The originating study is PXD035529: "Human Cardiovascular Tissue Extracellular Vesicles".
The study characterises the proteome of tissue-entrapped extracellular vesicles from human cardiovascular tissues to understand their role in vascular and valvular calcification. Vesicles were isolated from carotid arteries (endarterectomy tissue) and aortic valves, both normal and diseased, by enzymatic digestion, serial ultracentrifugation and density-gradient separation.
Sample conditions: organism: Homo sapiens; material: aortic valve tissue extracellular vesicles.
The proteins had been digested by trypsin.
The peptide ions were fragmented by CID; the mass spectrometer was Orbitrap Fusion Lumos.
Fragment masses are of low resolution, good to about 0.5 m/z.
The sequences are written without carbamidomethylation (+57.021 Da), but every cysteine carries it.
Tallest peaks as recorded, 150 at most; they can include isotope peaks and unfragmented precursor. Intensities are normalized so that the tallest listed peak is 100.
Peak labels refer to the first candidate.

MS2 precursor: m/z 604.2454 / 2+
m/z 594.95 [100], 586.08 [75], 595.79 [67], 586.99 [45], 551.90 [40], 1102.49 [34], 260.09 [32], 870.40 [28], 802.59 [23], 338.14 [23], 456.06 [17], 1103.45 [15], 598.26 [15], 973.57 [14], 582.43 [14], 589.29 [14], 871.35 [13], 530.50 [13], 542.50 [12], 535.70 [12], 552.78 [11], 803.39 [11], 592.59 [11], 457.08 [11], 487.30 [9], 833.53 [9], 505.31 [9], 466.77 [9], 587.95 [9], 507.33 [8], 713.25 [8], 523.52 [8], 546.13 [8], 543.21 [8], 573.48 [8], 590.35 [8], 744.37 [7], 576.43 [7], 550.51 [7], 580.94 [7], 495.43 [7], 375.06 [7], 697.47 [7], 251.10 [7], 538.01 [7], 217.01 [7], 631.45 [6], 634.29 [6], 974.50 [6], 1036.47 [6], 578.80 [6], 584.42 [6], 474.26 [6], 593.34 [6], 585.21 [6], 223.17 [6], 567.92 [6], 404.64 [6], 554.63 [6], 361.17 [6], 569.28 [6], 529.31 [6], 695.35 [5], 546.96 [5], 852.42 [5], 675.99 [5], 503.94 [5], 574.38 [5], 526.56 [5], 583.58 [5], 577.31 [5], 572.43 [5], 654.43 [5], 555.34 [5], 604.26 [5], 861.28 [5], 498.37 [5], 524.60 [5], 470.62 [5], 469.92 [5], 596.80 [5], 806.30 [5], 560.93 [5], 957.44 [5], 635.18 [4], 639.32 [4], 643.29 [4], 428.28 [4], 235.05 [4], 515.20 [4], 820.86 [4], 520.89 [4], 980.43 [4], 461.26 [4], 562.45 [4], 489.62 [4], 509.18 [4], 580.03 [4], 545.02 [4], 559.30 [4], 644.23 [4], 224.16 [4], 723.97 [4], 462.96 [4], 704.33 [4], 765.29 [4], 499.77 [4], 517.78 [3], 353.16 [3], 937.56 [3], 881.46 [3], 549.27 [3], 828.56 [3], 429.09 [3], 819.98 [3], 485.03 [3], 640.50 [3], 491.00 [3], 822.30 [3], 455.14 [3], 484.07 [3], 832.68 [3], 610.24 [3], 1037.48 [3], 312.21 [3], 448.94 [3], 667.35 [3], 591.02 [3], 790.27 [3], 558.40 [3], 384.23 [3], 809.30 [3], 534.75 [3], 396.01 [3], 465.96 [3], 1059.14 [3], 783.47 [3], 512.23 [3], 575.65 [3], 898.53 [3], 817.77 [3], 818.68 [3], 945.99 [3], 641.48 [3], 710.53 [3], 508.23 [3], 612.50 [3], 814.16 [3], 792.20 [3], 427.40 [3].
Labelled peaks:
y2 +ES: 235.05
y5 +DM(ox)L: 610.24
y7 +PY: 870.40
y8 +S: 957.44
b2 +SY: 251.10
b3 +S: 338.14
b5 +PY: 598.26
b6 +D: 713.25
b8 +M(ox)L: 973.57
b9 +E: 1102.49
y7-H2O: 852.42
a2: 223.17
precursor-H2O(2+): 594.95
y7 iso1: 871.35
b8 iso1: 974.50
b9 iso1: 1103.45
Proposed peptides:
  SYSPYDM(ox)LES	0.99
Modifications: oxidation on M7
Chemical formula: C52H74N10O21S
Calculated mass: 1206.4751 Da
Precursor error: +1.0 ppm
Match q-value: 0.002
Precursor neutral mass: 1206.476 Da
Specificity: one end was not made by the enzyme
Order not fixed by the main ion series: S1-Y2, P4-Y5, M7-L8